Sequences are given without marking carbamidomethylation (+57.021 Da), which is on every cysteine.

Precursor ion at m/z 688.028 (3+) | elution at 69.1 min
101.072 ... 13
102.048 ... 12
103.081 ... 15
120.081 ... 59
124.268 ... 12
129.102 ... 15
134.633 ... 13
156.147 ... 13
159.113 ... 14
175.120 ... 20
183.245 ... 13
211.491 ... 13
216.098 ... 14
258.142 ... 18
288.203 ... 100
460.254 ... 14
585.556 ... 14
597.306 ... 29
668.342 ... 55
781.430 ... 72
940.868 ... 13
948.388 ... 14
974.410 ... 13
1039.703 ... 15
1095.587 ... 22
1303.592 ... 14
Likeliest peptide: QSSLGLSFFNSILAHGDLR
Assignment confidence: very likely
Competing matches: none
Formula: C92H144N26O28
Explained intensity: 67%
From protein: VPS35 endosomal protein-sorting factor-like (VPS35L, Q7Z3J2)
Location: 887-905
Neutral mass: 2061.062 Da
Stretches of unproven order: Q1-S2, S3-F9, N10-I12, G16-D17
Fragment matches:
288.203,y2
781.430,y7
120.081,F immonium
668.342,y6
597.306,y5
1095.587,y10
175.120,y1
258.142,int. SLG
216.098,b2
460.254,y4
101.072,a1

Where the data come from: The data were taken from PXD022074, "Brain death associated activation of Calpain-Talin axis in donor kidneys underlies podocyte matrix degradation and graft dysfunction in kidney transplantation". Sample: Homo sapiens. Recorded for this sample: run type: fraction series; material: kidney cortex biopsy, pooled; fraction: gel slice 07. Cleavage enzyme: trypsin. Note that the instrument was Q Exactive HF.